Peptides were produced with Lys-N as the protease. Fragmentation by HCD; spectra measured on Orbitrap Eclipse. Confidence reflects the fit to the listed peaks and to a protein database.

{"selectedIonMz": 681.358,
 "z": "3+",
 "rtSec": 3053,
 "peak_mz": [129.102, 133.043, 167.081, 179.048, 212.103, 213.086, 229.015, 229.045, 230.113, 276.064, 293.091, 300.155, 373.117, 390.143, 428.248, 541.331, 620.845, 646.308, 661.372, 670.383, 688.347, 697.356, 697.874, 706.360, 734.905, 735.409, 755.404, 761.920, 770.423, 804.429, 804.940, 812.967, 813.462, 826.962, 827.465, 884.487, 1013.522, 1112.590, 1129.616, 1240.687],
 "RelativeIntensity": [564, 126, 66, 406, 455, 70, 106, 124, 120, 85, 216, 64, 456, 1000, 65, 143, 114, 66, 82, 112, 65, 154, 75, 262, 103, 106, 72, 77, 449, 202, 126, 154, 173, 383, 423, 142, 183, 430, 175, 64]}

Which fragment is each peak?
179.05 y1+ +C(+57.02)
293.09 y2+ +N
390.14 y3+ +P
129.10 b2++ +KK
884.49 b8+
1013.52 b9+ +E
1112.59 b10+ +V
1240.69 b11+ +K
620.85 b11++
670.38 b12++ +V
734.91 b13++ +E
770.42 b14++ +A
826.96 b15++ +I
276.06 y2-NH3+
373.12 y3-NH3+
661.37 b12-H2O++
212.10 internal PN
300.16 internal AEV
428.25 internal AEVK
133.04 imm(C(cam))
735.41 b13++ isotope
827.47 b15++ isotope

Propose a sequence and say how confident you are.
KKGEQELAEVKVEAIPNC(+57.02)
Probability: 99%
Not ruled out: -

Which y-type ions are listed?
y1, y2 and y3.